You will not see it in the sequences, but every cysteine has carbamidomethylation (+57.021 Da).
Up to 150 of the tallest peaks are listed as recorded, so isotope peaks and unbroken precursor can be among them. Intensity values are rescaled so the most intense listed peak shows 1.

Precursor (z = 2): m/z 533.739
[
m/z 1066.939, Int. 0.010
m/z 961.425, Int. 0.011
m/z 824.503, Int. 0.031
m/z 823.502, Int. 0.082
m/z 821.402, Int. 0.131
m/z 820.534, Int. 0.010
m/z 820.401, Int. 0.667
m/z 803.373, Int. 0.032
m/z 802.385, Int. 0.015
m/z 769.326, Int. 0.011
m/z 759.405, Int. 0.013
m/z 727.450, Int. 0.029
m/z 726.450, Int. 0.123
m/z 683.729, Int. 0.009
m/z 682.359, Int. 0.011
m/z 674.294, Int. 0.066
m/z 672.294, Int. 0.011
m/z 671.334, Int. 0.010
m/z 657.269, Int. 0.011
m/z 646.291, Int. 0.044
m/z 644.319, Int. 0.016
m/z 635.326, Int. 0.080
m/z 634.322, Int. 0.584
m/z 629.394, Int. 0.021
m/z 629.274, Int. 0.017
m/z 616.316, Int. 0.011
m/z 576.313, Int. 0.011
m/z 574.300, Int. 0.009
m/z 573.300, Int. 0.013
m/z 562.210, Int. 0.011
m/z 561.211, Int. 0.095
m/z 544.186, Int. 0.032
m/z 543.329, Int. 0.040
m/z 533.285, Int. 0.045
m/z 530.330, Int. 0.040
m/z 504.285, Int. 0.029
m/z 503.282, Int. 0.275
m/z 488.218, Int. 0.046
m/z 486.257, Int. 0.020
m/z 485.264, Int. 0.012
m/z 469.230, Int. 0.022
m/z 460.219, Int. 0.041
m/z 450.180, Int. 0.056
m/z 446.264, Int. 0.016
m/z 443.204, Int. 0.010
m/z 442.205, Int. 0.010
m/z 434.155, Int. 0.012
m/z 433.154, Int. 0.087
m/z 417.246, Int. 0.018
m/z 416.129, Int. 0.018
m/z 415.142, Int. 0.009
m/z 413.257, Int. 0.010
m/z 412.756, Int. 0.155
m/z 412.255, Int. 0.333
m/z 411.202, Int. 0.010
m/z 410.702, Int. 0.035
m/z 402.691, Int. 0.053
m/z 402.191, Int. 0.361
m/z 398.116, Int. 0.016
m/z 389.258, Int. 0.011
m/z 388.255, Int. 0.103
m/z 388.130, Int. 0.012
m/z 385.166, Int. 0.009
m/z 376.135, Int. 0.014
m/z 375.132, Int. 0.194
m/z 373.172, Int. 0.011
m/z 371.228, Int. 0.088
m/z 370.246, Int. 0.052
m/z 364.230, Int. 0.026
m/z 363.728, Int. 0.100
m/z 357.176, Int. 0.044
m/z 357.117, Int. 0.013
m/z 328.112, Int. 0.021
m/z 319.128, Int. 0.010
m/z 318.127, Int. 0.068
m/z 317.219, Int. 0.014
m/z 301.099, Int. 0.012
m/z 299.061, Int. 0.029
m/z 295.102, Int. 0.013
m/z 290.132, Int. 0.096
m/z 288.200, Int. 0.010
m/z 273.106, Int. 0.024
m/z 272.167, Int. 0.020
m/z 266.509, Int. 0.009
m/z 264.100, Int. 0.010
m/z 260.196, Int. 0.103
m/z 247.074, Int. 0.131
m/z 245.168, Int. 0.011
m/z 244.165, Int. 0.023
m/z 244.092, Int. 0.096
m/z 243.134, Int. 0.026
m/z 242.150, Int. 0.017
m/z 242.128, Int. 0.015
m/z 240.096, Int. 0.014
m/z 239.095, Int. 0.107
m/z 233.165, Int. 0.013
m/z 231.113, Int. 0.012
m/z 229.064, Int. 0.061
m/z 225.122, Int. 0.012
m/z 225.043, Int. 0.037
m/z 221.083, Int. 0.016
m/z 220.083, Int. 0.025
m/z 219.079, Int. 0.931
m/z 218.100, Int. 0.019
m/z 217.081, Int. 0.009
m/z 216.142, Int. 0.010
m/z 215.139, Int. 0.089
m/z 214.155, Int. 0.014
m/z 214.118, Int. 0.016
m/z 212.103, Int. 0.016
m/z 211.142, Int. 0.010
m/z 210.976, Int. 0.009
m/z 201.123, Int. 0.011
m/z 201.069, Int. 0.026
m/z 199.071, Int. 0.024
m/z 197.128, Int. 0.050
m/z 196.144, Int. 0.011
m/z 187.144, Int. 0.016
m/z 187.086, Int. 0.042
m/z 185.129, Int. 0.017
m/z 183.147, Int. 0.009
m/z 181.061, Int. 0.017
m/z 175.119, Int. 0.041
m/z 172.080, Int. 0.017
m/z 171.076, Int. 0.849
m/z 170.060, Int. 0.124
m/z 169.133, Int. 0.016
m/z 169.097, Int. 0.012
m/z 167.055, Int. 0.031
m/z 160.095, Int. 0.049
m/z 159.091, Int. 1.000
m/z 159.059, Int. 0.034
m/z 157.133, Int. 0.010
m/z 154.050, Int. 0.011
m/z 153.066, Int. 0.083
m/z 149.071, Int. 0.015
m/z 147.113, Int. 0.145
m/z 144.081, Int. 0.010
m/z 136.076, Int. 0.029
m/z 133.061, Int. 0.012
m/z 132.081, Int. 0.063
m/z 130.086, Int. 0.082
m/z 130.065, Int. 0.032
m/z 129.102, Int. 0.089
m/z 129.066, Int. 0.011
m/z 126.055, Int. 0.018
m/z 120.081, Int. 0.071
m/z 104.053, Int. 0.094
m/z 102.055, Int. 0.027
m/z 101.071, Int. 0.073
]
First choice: DMWMDQIK (0.99)
Mods: none | Molecular formula: C46H71N11O14S2 | Calculated monoisotopic mass: 1065.4623 Da | Intensity explained: 61% | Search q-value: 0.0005
Fragment ions: 147.113 (y1), 260.196 (y2), 388.255 (y3), 503.282 (y4), 634.322 (y5), 820.401 (y6), 410.702 (y6(2+)), 247.074 (b2), 433.154 (b3), 129.102 (y1-H2O), 130.086 (y1-NH3), 370.246 (y3-H2O), 371.228 (y3-NH3), 486.257 (y4-NH3), 616.316 (y5-H2O), 802.385 (y6-H2O), 803.373 (y6-NH3), 402.191 (y6-NH3(2+)), 229.064 (b2-H2O), 415.142 (b3-H2O), 219.079 (a2), 214.155 (int QI-CO), 242.150 (int QI), 244.092 (int DQ), 290.132 (int MW-CO), 318.127 (int MW), 357.176 (int DQI), 375.132 (int MDQ), 488.218 (int MDQI), 561.211 (int WMDQ), 101.071 (imm(Q)), 104.053 (imm(M)), 159.091 (imm(W)), 160.095 (imm(W) iso1), 220.083 (a2 iso1), 319.128 (int MW iso1), 376.135 (int MDQ iso1), 389.258 (y3 iso1), 402.691 (y6-NH3(2+) iso1), 411.202 (y6(2+) iso1), 434.155 (b3 iso1), 504.285 (y4 iso1), 562.210 (int WMDQ iso1), 635.326 (y5 iso1), 821.402 (y6 iso1)
Further peaks fit a co-eluting peptide: ELPPVLIER, 2+, precursor 533.32. Ions: 175.119 (y1), 243.134 (b2), 417.246 (y3), 530.330 (y4), 629.394 (y5), 726.450 (y6), 823.502 (y7)

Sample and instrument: The biological material was derived from Marchantia polymorpha. The protease used was trypsin. Tandem mass spectra were obtained on Q Exactive Plus by means of HCD fragmentation.